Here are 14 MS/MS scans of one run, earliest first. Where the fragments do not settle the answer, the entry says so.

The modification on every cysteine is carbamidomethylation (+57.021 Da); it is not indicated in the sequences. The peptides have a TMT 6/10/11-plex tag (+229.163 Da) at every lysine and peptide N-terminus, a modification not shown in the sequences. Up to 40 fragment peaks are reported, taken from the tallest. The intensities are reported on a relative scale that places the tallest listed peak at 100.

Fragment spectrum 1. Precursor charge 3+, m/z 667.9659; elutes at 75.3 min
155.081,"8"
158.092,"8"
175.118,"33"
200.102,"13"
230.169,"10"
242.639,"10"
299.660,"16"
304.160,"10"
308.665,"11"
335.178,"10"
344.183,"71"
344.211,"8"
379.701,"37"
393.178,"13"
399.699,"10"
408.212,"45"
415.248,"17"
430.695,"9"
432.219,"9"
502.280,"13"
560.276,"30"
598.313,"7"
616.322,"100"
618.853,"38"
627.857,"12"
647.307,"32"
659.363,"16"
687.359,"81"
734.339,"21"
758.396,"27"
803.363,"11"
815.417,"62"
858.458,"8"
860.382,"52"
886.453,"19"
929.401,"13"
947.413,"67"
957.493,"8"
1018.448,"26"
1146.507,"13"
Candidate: NASNAAGAASGS(+79.97)SSGAQER
Reliability: highly likely
Modified residues: phosphorylation on S12
Measured neutral mass: 2000.876 Da
Labelled peaks: 158.092 (y1-NH3); 175.118 (y1); 200.102 (int(AQ)); 230.169 (tag ion); 304.160 (y2); 344.211 (b1); 415.248 (b2); 430.695 (y9-H3PO4^2+); 432.219 (y3); 502.280 (b3); 560.276 (y5); 598.313 (b4-H2O); 616.322 (b4); 647.307 (y6); 659.363 (a5); 687.359 (b5); 734.339 (y7); 758.396 (b6); 803.363 (y8-H3PO4); 815.417 (b7); 858.458 (a8); 860.382 (y9-H3PO4); 886.453 (b8); 947.413 (y10-H3PO4); 957.493 (b9); 1018.448 (y11-H3PO4); 1146.507 (y13-H3PO4)

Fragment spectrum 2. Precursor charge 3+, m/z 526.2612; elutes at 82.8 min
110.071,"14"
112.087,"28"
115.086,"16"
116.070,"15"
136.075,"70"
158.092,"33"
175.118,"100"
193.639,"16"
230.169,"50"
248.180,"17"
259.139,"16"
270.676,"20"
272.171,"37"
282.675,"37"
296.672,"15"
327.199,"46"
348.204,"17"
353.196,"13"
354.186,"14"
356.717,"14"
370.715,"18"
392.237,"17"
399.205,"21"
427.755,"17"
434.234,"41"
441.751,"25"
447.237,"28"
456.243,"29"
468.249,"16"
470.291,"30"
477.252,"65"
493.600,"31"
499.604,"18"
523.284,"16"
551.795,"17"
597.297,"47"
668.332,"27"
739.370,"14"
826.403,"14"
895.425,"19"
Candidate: RTPS(+79.97)SAAYGTTR
Reliability: highly likely
Modified residues: phosphorylation on S4
Measured neutral mass: 1575.762 Da
Labelled peaks: 112.087 (immonium R-NH3); 136.075 (immonium Y); 158.092 (y1-NH3); 175.118 (y1); 193.639 (b1^2+); 230.169 (tag ion); 259.139 (y2-NH3); 327.199 (b4-H3PO4^2+); 370.715 (b5-H3PO4^2+); 434.234 (y4); 441.751 (b7-H3PO4^2+); 470.291 (b2-NH3); 493.600 (parent-H3PO4^3+); 523.284 (b8-H3PO4^2+); 551.795 (b9-H3PO4^2+); 597.297 (y5); 668.332 (y6); 739.370 (y7); 826.403 (y8); 895.425 (y9-H3PO4)

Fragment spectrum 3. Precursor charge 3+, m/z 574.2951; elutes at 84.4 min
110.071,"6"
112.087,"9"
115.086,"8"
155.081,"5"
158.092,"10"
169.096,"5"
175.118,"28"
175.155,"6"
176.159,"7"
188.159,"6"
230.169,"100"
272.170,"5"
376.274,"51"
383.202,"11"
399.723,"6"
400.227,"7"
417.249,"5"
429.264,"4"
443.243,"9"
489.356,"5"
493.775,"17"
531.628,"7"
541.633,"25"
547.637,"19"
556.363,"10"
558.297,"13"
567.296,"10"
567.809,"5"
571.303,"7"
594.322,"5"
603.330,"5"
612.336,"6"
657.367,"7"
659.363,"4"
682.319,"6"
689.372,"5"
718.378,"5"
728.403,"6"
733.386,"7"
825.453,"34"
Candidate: GSS(+79.97)AGARPAVASPGAR
Reliability: about even
Close rivals: GS(+79.97)SAGARPAVASPGAR, about even
The fragments leave the site open.
Measured neutral mass: 1719.863 Da
Labelled peaks under the best match: 112.087 (immonium R-NH3); 158.092 (y1-NH3); 175.118 (y1); 230.169 (tag ion); 383.202 (y4-NH3); 399.723 (b7-H3PO4^2+); 400.227 (y4); 443.243 (b3-H3PO4); 541.633 (parent-H3PO4^3+); 558.297 (y6); 571.303 (b5-H3PO4); 612.336 (b12-H3PO4^2+); 657.367 (y7); 689.372 (b14-H3PO4^2+); 728.403 (y8); 825.453 (y9)

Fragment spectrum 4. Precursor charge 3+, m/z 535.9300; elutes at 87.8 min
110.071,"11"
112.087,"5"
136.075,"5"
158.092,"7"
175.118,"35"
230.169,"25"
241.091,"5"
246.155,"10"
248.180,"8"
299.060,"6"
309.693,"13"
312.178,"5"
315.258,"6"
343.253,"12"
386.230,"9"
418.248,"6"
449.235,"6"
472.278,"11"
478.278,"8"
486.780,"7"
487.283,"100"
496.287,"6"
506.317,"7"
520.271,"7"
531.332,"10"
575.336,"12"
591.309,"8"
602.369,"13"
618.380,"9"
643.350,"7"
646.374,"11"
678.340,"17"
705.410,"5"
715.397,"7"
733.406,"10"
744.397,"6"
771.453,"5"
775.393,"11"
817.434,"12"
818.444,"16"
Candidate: IYS(+79.97)ASPSAAHHR
Reliability: highly likely
Close rivals: IYSAS(+79.97)PSAAHHR, less likely
The fragments leave the site open.
Modified residues: phosphorylation on S3
Measured neutral mass: 1604.768 Da
Labelled peaks under the best match: 110.071 (immonium H); 112.087 (immonium R-NH3); 136.075 (immonium Y); 158.092 (y1-NH3); 175.118 (y1); 230.169 (tag ion); 312.178 (y2); 315.258 (a1); 343.253 (b1); 449.235 (y3); 506.317 (b2); 520.271 (y4); 575.336 (b3-H3PO4); 591.309 (y5); 646.374 (b4-H3PO4); 678.340 (y6); 733.406 (b5-H3PO4); 775.393 (y7)

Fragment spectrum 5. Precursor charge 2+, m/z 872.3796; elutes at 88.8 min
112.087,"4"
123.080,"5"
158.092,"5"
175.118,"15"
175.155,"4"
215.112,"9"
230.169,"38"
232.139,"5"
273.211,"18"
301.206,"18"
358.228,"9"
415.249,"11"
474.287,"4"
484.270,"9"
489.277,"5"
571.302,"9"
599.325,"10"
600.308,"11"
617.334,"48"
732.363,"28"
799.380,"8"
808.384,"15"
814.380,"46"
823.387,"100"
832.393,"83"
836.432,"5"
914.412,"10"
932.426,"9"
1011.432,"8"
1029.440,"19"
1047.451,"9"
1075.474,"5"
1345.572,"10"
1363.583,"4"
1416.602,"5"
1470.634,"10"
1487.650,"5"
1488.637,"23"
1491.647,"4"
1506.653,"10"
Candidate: AGGS(+79.97)SGGGGDDQSGLGR
Reliability: about even
Close rivals: AGGSS(+79.97)GGGGDDQSGLGR, less likely
The fragments leave the site open.
Measured neutral mass: 1742.745 Da
Labelled peaks under the best match: 112.087 (immonium R-NH3); 158.092 (y1-NH3); 175.118 (y1); 215.112 (y2-NH3); 230.169 (tag ion); 232.139 (y2); 273.211 (a1); 301.206 (b1); 358.228 (b2); 415.249 (b3); 484.270 (b4-H3PO4); 489.277 (y5); 571.302 (b5-H3PO4); 599.325 (y6-H2O); 600.308 (y6-NH3); 617.334 (y6); 732.363 (y7); 799.380 (b9-H3PO4); 823.387 (parent-H3PO4^2+); 914.412 (b10-H3PO4); 1029.440 (b11-H3PO4); 1075.474 (y12); 1345.572 (y16-H3PO4)

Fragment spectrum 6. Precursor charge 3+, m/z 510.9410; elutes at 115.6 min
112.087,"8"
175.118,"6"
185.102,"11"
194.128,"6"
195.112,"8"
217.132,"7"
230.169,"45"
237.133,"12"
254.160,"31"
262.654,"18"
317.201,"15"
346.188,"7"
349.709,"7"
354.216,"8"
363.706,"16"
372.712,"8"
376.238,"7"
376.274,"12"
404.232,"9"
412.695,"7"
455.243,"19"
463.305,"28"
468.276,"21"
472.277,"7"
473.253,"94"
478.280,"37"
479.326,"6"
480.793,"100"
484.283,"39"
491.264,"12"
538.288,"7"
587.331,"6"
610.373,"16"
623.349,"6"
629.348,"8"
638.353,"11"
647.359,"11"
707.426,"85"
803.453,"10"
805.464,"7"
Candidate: SSS(+79.97)PRPFSK
Reliability: almost certain
Modified residues: phosphorylation on S3
Measured neutral mass: 1529.801 Da
Labelled peaks: 112.087 (immonium R-NH3); 230.169 (tag ion); 254.160 (int(PR)); 317.201 (b1); 354.216 (y4^2+); 363.706 (b5-H3PO4^2+); 376.238 (a2); 376.274 (y1); 404.232 (b2); 412.695 (b5^2+); 463.305 (y2); 472.277 (y6-NH3^2+); 473.253 (b3-H3PO4); 478.280 (parent-H3PO4^3+); 480.793 (y6^2+); 610.373 (y3); 707.426 (y4)

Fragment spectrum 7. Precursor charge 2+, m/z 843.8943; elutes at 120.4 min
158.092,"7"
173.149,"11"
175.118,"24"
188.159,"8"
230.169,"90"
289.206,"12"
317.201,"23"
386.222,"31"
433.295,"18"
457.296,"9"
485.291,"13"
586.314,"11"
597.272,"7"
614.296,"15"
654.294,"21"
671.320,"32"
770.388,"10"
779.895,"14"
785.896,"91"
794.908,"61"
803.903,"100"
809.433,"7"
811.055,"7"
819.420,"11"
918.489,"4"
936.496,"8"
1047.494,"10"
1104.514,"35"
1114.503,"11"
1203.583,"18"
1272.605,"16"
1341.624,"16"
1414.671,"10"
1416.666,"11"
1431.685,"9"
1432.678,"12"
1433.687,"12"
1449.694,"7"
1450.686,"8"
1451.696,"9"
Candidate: SS(+79.97)VGGGYVGPGGGGGGR
Reliability: almost certain
Modified residues: phosphorylation on S2
Measured neutral mass: 1685.774 Da
Labelled peaks: 158.092 (y1-NH3); 175.118 (y1); 230.169 (tag ion); 289.206 (a1); 317.201 (b1); 386.222 (b2-H3PO4); 485.291 (b3-H3PO4); 597.272 (y8-NH3); 614.296 (y8); 654.294 (y9-NH3); 671.320 (y9); 770.388 (y10); 794.908 (parent-H3PO4^2+); 819.420 (b7-H3PO4); 918.489 (b8-H3PO4); 1047.494 (y13); 1104.514 (y14); 1203.583 (y15); 1272.605 (y16-H3PO4)

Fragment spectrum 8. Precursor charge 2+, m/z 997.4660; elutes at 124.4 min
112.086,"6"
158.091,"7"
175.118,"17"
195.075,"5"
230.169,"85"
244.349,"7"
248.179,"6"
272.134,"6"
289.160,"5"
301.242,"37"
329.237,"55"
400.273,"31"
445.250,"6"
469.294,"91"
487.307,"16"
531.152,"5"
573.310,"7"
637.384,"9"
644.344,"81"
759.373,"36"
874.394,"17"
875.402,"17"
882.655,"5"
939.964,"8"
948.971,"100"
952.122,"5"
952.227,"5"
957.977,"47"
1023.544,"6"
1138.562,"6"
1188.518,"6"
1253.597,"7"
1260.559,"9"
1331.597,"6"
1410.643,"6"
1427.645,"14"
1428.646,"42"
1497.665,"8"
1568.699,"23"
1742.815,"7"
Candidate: VAS(+79.97)PAAAQDDDAGAGVGGR
Reliability: almost certain
Modified residues: phosphorylation on S3
Measured neutral mass: 1992.917 Da
Labelled peaks: 112.086 (immonium R-NH3); 158.091 (y1-NH3); 175.118 (y1); 230.169 (tag ion); 272.134 (y3-NH3); 289.160 (y3); 301.242 (a1); 329.237 (b1); 400.273 (b2); 445.250 (y5); 469.294 (b3-H3PO4); 573.310 (y7); 637.384 (b5-H3PO4); 644.344 (y8); 759.373 (y9); 874.394 (y10); 875.402 (y10 iso1); 1188.518 (y13); 1427.645 (y16)

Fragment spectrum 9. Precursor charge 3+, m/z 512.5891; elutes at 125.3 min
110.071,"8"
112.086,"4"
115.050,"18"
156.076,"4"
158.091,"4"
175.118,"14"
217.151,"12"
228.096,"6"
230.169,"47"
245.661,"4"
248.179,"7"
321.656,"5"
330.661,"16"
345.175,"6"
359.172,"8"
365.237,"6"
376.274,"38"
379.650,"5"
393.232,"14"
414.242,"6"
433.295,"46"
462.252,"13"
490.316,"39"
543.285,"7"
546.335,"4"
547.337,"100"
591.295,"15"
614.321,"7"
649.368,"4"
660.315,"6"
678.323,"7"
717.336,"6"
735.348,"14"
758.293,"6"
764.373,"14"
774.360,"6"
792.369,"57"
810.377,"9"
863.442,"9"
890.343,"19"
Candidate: YS(+79.97)ESGGVGGGK
Reliability: almost certain
Modified residues: phosphorylation on S2
Measured neutral mass: 1534.745 Da
Labelled peaks: 115.050 (int(GG)); 217.151 (y2^2+); 230.169 (tag ion); 245.661 (y3^2+); 365.237 (a1); 376.274 (y1); 393.232 (b1); 433.295 (y2); 462.252 (b2-H3PO4); 490.316 (y3); 547.337 (y4); 591.295 (b3-H3PO4); 678.323 (b4-H3PO4); 735.348 (b5-H3PO4); 758.293 (b4-H2O); 792.369 (b6-H3PO4); 890.343 (b6)

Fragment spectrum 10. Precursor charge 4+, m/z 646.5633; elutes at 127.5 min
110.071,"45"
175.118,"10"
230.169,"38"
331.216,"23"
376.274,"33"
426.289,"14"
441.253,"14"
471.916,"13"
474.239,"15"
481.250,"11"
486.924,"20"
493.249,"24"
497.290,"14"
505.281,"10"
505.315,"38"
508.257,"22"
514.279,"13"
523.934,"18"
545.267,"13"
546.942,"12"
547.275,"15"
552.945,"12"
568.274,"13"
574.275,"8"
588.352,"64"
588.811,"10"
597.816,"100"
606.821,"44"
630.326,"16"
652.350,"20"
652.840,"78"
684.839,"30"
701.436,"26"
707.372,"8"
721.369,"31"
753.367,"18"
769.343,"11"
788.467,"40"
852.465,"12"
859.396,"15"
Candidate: TPS(+79.97)LRDQPM(+15.99)DHQSLM(+15.99)EK
Reliability: highly likely
Modified residues: phosphorylation on S3, oxidation on M9 and oxidation on M15
Measured neutral mass: 2582.224 Da
Labelled peaks: 110.071 (immonium H); 230.169 (tag ion); 331.216 (b1); 376.274 (y1); 441.253 (b6-H3PO4^2+); 497.290 (b3-H3PO4); 505.281 (b7-H3PO4^2+); 505.315 (y2); 545.267 (b7-H2O^2+); 588.352 (y3-CH4SO); 652.350 (y3); 684.839 (b10-H3PO4^2+); 701.436 (y4-CH4SO); 753.367 (b11-H3PO4^2+); 788.467 (y5-CH4SO); 852.465 (y5)

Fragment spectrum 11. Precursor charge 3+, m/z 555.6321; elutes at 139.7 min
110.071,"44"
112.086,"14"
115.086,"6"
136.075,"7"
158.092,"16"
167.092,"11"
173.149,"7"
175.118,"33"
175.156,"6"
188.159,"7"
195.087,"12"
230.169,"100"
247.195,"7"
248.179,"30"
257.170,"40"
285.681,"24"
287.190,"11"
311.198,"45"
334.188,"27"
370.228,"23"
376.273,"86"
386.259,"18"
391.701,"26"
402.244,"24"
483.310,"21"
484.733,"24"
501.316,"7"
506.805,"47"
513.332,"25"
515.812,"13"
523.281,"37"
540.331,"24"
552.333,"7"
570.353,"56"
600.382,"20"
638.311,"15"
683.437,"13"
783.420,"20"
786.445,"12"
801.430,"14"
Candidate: GT(+79.97)LGAGDTLGHK
Reliability: almost certain
Modified residues: phosphorylation on T2
Measured neutral mass: 1663.874 Da
Labelled peaks: 110.071 (immonium H); 167.092 (int(GH-CO)); 195.087 (int(GH)); 230.169 (tag ion); 257.170 (y2^2+); 285.681 (y3^2+); 287.190 (b1); 370.228 (b2-H3PO4); 376.273 (y1); 483.310 (b3-H3PO4); 513.332 (y2); 540.331 (b4-H3PO4); 570.353 (y3); 638.311 (b4); 683.437 (y4); 783.420 (b7-H3PO4)

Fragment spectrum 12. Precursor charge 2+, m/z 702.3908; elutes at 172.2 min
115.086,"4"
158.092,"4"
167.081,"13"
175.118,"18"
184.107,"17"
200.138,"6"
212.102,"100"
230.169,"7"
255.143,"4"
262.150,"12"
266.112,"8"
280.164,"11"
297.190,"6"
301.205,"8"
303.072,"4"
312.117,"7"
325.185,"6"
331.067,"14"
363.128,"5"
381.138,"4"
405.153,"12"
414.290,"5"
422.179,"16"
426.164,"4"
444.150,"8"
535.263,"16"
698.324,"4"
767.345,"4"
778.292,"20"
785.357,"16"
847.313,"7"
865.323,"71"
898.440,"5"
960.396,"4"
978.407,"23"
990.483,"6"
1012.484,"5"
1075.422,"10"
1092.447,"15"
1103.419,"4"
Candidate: AIPTYDELPR
Reliability: highly likely
Modified residues: only the fixed ones
Measured neutral mass: 1402.767 Da
Labelled peaks: 158.092 (y1-NH3); 175.118 (y1); 230.169 (tag ion); 255.143 (y2-NH3); 301.205 (b1); 414.290 (b2); 990.483 (y8)

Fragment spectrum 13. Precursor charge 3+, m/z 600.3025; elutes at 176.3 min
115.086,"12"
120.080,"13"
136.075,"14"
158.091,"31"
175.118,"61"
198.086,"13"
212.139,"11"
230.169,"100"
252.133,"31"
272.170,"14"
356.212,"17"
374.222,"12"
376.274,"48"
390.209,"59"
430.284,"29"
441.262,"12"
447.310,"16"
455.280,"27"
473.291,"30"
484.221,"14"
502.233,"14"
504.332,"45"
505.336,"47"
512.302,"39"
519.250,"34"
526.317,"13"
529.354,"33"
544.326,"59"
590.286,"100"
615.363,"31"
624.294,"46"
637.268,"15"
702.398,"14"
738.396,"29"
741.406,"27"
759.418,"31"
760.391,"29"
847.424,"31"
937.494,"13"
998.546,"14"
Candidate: GSVAASGLS(+79.97)GIAEGSAR
Reliability: highly likely
Close rivals: GSVAAS(+79.97)GLSGIAEGSAR, less likely
The fragments leave the site open.
Modified residues: phosphorylation on S9
Measured neutral mass: 1797.886 Da
Labelled peaks under the best match: 158.091 (y1-NH3); 175.118 (y1); 230.169 (tag ion); 356.212 (b2-H2O); 374.222 (b2); 390.209 (y4); 455.280 (b3-H2O); 473.291 (b3); 519.250 (y5); 526.317 (b4-H2O); 544.326 (b4); 590.286 (y6); 615.363 (b5); 702.398 (b6); 741.406 (b7-H2O); 759.418 (b7); 760.391 (y8); 998.546 (b10-H3PO4)

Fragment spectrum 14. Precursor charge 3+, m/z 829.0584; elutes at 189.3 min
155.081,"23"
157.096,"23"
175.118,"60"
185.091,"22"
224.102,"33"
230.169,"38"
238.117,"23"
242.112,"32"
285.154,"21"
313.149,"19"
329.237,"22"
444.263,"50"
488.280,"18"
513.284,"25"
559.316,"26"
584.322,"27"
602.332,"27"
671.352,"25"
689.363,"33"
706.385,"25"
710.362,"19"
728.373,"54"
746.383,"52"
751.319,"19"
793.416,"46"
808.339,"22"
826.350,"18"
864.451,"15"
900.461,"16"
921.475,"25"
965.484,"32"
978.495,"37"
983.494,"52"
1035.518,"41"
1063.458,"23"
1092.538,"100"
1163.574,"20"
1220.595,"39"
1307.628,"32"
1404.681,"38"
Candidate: VDSASGPGT(+79.97)PSGAGGGGASFAALER
Reliability: highly likely
Close rivals: VDS(+79.97)ASGPGTPSGAGGGGASFAALER, less likely
The fragments leave the site open.
Modified residues: phosphorylation on T9
Measured neutral mass: 2484.153 Da
Labelled peaks under the best match: 155.081 (int(GP)); 157.096 (int(PS-CO)); 175.118 (y1); 185.091 (int(PS)); 224.102 (int(SGP-H2O)); 230.169 (tag ion); 242.112 (int(SGP)); 313.149 (int(ASGP)); 329.237 (b1); 444.263 (b2); 488.280 (y4); 513.284 (b3-H2O); 559.316 (y5); 584.322 (b4-H2O); 602.332 (b4); 671.352 (b5-H2O); 689.363 (b5); 706.385 (y6); 728.373 (b6-H2O); 746.383 (b6); 793.416 (y7); 864.451 (y8); 900.461 (b8); 921.475 (y9); 978.495 (y10); 983.494 (b9-H3PO4); 1035.518 (y11); 1063.458 (b9-H2O); 1092.538 (y12); 1163.574 (y13); 1220.595 (y14); 1307.628 (y15); 1404.681 (y16)

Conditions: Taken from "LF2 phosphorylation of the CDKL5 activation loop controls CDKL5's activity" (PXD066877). Material from Chlamydomonas reinhardtii was analysed. Recorded for this sample: method: TMT 6-plex, Q Exactive Plus. enzyme=trypsin. Dissociation method: HCD.